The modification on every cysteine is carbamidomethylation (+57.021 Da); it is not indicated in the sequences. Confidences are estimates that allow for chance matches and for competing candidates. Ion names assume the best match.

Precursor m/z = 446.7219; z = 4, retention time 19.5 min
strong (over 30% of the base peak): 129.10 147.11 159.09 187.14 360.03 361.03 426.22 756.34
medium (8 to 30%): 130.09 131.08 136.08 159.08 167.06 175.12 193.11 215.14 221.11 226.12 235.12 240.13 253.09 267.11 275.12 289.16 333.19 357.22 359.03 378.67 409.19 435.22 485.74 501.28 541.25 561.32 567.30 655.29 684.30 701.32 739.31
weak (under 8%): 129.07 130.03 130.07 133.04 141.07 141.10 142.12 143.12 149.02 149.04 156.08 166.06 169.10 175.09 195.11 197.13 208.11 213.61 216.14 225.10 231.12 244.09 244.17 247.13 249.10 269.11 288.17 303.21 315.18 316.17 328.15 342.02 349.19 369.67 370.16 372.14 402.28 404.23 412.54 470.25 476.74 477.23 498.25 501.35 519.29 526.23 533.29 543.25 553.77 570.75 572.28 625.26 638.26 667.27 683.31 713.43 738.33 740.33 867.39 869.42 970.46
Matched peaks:
ion	m/z
a2	131.08
b2-H2O	141.07
b2	159.08
y1	175.12
y3²⁺	213.61
b5-NH3²⁺	221.11
y2	289.16
y5²⁺	328.15
y6-H2O²⁺	369.67
y6-NH3²⁺	370.16
y6²⁺	378.67
y3-NH3	409.19
y3	426.22
y7²⁺	435.22
y8-NH3²⁺	477.23
y8²⁺	485.74
y4	541.25
b6	572.28
y5-NH3	638.26
y5	655.29
b7-H2O	683.31
b7-NH3	684.30
b7	701.32
y6-H2O	738.33
y6-NH3	739.31
y6	756.34
y7	869.42
y8	970.46
Best candidate: GTGNKNEITITNDHNR - 99%
Mods: none
Monoisotopic mass: 1782.8609 Da
Measured neutral mass: 1782.858 Da
Order taken from the database: G1-T2, G3-N6

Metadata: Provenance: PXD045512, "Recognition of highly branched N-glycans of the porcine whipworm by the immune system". Source species: Trichuris suis. The study characterises N-glycans of the porcine whipworm Trichuris suis and tests their recognition by lectins, C-reactive protein and infected pig sera using a natural glycan microarray. The deposited LC-MS/MS run is a proteomic identification of a selected SDS-PAGE gel band from worm material. Proteolysis: trypsin. The instrument used was Q Exactive.